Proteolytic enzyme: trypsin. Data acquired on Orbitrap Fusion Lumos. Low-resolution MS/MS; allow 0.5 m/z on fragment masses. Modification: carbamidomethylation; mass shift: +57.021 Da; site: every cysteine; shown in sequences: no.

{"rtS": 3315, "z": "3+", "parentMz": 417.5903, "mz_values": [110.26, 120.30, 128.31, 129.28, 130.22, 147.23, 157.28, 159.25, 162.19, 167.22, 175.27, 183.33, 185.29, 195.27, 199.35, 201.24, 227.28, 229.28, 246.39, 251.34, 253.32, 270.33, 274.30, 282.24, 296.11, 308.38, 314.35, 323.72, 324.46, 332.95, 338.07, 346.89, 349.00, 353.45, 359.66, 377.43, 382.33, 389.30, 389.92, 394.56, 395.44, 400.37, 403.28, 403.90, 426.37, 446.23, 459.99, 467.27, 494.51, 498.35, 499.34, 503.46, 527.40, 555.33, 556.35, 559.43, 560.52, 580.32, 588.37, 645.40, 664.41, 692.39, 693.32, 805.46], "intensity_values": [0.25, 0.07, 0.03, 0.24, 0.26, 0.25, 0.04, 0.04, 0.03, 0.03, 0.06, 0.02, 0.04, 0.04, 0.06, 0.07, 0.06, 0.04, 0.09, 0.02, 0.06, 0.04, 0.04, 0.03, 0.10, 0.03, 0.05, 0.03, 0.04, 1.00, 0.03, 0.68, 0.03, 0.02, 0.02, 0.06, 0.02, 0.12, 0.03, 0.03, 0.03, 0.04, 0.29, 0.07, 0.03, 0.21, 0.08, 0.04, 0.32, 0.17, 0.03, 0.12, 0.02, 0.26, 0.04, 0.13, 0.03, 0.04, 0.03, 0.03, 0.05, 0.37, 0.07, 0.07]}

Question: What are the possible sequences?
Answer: IRIDGHLISVK (0.99)

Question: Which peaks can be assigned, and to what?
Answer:
- 147.23: y1
- 446.23: y4
- 559.43: y5
- 377.43: y7 2+
- 498.35: b4
- 555.33: b5
- 692.39: b6
- 346.89: b6 2+
- 805.46: b7
- 403.28: b7 2+
- 459.99: b8 2+
- 503.46: b9 2+
- 494.51: b9-H2O 2+
- 110.26: H immonium
- 499.34: b4 13C
- 556.35: b5 13C
- 560.52: y5 13C
- 693.32: b6 13C